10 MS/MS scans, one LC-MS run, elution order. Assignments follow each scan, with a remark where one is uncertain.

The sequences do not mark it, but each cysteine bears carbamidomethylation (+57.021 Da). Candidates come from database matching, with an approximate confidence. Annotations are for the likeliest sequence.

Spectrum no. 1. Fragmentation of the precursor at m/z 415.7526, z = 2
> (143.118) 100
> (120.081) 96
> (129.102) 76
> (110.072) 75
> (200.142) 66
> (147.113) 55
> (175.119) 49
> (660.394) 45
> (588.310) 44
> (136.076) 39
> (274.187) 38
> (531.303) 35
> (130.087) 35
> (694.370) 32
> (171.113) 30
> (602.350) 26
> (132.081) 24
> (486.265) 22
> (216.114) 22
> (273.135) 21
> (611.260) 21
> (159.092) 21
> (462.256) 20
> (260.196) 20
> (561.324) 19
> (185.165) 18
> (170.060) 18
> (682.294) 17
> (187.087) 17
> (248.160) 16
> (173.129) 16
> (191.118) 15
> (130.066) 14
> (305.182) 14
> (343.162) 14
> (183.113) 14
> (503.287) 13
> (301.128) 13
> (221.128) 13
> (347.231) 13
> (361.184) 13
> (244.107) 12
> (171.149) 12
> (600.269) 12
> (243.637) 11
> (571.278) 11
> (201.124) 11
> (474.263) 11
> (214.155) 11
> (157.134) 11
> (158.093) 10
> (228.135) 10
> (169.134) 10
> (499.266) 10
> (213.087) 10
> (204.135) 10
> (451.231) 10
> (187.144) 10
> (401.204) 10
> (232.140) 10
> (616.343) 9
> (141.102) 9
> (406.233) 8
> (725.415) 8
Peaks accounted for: 143.118 [a2], 129.102 [y1-H2O], 147.113 [y1], 660.394 [y6], 130.087 [y1-NH3], 171.113 [b2], 462.256 [y4], 260.196 [y2], 561.324 [y5], 347.231 [y3], 401.204 [int(VVDS)]
Matches: {"AVVVDSLK": "probable, 95%"}

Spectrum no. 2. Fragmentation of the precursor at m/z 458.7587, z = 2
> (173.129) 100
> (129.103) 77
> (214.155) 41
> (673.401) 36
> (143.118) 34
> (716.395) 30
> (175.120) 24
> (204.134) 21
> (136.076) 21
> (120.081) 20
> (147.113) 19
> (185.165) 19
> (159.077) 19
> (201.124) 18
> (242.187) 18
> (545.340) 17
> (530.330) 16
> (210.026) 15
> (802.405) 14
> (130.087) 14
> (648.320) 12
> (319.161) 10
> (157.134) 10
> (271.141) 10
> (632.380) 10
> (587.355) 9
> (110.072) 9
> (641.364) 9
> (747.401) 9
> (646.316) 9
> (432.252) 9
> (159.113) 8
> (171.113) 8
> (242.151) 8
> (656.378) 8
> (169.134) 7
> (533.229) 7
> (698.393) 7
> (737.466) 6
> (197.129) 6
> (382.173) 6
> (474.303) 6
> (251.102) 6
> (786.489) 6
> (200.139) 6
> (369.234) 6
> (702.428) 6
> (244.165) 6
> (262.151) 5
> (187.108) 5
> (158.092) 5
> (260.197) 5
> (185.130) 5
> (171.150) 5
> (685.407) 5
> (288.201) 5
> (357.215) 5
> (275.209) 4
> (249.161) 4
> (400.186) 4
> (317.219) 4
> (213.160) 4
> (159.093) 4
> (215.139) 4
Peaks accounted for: 129.103 [y1-H2O], 204.134 [y2], 147.113 [y1], 130.087 [y1-NH3], 319.161 [y3], 187.108 [y2-NH3]
Matches: {"QKDIIDGK": "uncertain, 45%", "KLNEDIGK": "outside chance, 35%", "something else": "outside chance, 20%"}

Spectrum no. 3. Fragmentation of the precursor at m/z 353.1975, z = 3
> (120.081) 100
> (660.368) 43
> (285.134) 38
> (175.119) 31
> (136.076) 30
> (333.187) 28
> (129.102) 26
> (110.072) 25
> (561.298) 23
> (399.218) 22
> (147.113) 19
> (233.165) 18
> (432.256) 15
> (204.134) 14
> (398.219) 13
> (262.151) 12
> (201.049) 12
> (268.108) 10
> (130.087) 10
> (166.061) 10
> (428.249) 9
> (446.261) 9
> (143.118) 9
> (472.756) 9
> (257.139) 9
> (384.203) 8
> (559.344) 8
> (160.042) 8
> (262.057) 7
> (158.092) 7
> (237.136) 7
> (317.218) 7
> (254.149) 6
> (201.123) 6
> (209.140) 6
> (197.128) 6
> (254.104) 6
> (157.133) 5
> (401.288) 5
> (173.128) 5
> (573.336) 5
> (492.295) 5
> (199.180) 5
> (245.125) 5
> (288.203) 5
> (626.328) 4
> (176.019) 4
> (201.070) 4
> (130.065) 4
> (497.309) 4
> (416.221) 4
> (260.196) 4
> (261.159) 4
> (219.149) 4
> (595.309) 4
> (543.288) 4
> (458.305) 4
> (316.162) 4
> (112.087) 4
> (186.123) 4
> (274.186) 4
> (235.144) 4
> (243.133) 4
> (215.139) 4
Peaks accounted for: 120.081 [immonium F], 660.368 [y6], 285.134 [int(FH)], 175.119 [y1], 333.187 [y3], 110.072 [immonium H], 561.298 [y5], 399.218 [y7 2+], 233.165 [a2], 432.256 [y4], 398.219 [b3], 262.151 [y2], 472.756 [y8 2+], 257.139 [int(FH-CO)], 384.203 [int(FHV)], 158.092 [y1-NH3], 237.136 [int(HV)], 209.140 [int(HV-CO)], 245.125 [y2-NH3], 626.328 [b5], 261.159 [b2], 543.288 [y5-H2O], 316.162 [y3-NH3], 112.087 [immonium R-NH3]
Matches: {"LFHVEVASR": "secure, 99%"}

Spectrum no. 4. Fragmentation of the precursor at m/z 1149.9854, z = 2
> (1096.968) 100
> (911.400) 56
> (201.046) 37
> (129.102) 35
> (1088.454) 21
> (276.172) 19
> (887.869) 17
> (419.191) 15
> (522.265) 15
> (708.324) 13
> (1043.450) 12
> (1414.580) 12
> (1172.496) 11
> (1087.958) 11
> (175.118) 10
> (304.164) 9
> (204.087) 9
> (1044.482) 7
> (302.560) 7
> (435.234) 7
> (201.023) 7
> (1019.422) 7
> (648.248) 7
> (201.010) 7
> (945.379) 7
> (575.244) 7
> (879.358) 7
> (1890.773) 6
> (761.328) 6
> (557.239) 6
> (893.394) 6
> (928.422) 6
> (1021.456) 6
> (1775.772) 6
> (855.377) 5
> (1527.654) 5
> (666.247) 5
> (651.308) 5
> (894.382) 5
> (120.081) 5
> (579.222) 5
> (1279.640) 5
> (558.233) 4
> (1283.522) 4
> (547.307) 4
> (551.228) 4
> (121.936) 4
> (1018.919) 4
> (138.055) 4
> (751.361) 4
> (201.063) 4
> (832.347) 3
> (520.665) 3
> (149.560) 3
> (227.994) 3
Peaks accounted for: no assignments
Matches: unidentified

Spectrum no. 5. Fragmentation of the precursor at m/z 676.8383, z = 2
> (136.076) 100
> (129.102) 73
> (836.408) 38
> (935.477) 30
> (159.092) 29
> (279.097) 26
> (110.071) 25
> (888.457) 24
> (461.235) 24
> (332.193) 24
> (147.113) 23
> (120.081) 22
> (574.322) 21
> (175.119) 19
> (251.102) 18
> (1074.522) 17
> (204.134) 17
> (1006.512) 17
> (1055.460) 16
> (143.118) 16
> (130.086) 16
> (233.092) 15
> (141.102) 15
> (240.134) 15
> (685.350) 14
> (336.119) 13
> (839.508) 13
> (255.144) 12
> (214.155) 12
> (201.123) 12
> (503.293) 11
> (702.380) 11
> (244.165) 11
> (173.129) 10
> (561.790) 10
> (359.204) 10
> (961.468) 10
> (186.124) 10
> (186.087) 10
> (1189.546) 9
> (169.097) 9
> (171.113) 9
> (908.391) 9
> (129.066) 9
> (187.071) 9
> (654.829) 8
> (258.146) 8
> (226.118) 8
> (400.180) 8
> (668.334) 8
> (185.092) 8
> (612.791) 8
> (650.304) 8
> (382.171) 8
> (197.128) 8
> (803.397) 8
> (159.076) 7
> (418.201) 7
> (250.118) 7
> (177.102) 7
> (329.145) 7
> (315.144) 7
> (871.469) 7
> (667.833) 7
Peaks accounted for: 836.408 [y7], 935.477 [y8], 120.081 [immonium F], 175.119 [y1], 1006.512 [y9], 255.144 [y2-NH3], 359.204 [y3], 400.180 [b5-H2O], 668.334 [prec-H2O 2+ 13C], 329.145 [b4-H2O], 667.833 [prec-H2O 2+]
Matches: {"SGTTAVCAFVSPR": "probable, 85%", "something else": "outside chance, 15%"}
Likely co-fragmented peptide: YDGEWQIEGAGK, 2+, precursor 676.81. Ions: 147.113 [y1], 204.134 [y2], 279.097 [b2], 332.193 [y4], 336.119 [b3], 461.235 [y5], 574.322 [y6], 702.380 [y7], 888.457 [y8], 1074.522 [y10], 1189.546 [y11]

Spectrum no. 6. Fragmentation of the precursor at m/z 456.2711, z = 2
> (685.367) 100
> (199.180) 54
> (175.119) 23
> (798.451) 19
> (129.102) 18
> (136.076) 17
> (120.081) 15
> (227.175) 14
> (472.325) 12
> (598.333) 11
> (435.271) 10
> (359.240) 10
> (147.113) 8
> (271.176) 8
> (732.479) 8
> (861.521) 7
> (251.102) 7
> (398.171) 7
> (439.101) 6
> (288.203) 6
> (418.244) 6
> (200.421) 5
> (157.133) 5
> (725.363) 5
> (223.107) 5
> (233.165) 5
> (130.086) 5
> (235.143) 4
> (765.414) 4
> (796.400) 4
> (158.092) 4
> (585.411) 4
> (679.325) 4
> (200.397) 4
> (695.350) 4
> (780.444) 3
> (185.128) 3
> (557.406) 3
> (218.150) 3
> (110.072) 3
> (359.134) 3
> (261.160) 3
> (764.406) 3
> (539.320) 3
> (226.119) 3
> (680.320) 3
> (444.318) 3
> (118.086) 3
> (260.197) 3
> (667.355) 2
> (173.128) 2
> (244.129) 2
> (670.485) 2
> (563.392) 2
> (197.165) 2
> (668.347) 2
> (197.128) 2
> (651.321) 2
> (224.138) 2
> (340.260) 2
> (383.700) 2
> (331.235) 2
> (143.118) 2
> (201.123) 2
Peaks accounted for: 685.367 [y5], 199.180 [a2], 175.119 [y1], 798.451 [y6], 136.076 [immonium Y], 120.081 [immonium F], 227.175 [b2], 598.333 [y4], 435.271 [y3], 271.176 [y2-NH3], 251.102 [int(SY)], 398.171 [int(SYF)], 288.203 [y2], 418.244 [y3-NH3], 223.107 [int(SY-CO)], 233.165 [int(FI-CO)], 158.092 [y1-NH3], 780.444 [y6-H2O], 261.160 [int(FI)], 667.355 [y5-H2O], 173.128 [int(LS-CO)], 201.123 [int(LS)]
Matches: {"LLSYFIR": "probable, 95%"}

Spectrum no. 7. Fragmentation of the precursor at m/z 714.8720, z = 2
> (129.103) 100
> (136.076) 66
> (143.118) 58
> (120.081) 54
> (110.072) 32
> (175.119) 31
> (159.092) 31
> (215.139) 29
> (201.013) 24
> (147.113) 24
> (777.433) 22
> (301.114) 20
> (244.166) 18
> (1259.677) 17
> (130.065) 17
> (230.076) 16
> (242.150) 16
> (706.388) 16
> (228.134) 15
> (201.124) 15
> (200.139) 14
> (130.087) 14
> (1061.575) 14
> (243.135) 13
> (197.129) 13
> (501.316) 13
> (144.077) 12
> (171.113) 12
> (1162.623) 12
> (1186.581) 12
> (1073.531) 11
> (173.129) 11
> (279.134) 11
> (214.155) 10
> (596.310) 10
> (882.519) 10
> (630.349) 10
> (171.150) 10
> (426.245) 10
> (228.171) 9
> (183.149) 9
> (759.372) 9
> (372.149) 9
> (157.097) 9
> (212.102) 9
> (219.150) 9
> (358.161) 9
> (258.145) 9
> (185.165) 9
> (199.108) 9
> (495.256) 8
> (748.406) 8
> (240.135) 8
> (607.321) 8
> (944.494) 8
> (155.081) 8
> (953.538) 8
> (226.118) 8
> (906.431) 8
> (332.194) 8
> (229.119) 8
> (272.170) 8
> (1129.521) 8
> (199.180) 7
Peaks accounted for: 129.103 [y1-H2O], 147.113 [y1], 301.114 [b3], 230.076 [b2], 130.087 [y1-NH3], 372.149 [b4], 258.145 [y2-H2O], 944.494 [y8]
Matches: {"DNAAIQLLNEAEK": "favoured, 65%", "something else": "outside chance, 35%"}
Likely co-fragmented peptide: LEDYFYTYGQK, 2+, precursor 713.83. Ions: 243.135 [b2], 332.194 [y3], 358.161 [b3], 495.256 [y4], 906.431 [y7]

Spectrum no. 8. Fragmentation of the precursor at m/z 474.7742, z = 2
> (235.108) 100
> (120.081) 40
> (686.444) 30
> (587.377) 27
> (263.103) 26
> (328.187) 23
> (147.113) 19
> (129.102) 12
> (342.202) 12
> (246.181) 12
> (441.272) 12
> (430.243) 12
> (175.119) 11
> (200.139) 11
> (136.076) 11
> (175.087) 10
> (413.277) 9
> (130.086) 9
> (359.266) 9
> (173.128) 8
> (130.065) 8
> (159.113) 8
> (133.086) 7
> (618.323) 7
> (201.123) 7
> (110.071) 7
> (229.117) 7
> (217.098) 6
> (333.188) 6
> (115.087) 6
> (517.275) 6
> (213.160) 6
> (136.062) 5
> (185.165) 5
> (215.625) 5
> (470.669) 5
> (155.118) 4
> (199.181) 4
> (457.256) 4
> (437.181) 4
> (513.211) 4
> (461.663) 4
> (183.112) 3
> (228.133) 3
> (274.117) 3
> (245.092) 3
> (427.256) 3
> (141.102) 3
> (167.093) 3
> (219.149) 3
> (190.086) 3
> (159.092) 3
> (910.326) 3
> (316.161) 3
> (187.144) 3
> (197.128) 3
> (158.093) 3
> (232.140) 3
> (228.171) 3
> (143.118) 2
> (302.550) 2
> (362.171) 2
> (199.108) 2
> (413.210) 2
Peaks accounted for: 235.108 [a2], 120.081 [immonium F], 686.444 [y6], 587.377 [y5], 263.103 [b2], 328.187 [int(VLD)], 147.113 [y1], 129.102 [y1-H2O], 342.202 [int(LDL)], 246.181 [y2], 441.272 [int(VLDL)], 130.086 [y1-NH3], 359.266 [y3], 201.123 [int(LD-CO)], 229.117 [int(LD)], 213.160 [int(VL)], 185.165 [int(VL-CO)], 245.092 [b2-H2O], 228.171 [y2-H2O], 362.171 [b3]
Matches: {"DFVLDLVK": "favoured, 75%", "something else": "outside chance, 25%"}

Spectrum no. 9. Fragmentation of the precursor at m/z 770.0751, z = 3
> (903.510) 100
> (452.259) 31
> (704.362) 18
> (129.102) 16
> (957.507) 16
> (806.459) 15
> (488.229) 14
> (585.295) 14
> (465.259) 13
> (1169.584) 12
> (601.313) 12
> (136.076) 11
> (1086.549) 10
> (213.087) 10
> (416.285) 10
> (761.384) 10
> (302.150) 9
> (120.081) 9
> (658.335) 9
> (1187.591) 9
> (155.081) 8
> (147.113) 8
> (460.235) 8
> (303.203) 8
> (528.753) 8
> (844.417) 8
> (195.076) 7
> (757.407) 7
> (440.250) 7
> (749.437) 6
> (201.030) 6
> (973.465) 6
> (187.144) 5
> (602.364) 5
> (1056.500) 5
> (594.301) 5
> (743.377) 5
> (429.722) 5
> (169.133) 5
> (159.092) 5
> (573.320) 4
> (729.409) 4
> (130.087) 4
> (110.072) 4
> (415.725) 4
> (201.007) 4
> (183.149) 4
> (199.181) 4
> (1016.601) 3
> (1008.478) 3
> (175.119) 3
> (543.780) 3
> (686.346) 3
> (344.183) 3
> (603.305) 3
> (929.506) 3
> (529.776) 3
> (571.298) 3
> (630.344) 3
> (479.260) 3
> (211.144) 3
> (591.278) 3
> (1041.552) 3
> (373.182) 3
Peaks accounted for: no assignments
Matches: no reliable match

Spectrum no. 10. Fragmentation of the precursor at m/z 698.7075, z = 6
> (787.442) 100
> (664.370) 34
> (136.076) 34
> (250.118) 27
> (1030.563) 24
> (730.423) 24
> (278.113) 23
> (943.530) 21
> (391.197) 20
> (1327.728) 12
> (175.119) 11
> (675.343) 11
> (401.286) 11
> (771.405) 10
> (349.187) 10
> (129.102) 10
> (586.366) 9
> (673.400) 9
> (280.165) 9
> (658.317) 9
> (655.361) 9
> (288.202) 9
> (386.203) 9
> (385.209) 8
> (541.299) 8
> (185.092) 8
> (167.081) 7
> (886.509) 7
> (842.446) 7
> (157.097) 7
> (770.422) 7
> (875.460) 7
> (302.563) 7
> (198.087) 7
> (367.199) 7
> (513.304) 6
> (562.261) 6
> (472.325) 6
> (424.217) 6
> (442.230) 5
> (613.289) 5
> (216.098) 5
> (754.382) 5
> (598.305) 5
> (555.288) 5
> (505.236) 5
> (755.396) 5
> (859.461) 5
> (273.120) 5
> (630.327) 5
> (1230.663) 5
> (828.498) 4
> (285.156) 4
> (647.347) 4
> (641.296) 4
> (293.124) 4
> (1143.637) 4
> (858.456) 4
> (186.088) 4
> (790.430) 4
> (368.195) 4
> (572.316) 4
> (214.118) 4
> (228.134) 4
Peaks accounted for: no assignments
Matches: unassigned

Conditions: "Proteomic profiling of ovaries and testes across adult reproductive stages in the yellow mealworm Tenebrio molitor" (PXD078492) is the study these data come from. Sample species: Tenebrio molitor. The sample: material: ovary; time: 1 days post-eclosion. Proteolytic enzyme: trypsin. Peptides were fragmented with HCD and the spectra were recorded on Q Exactive HF.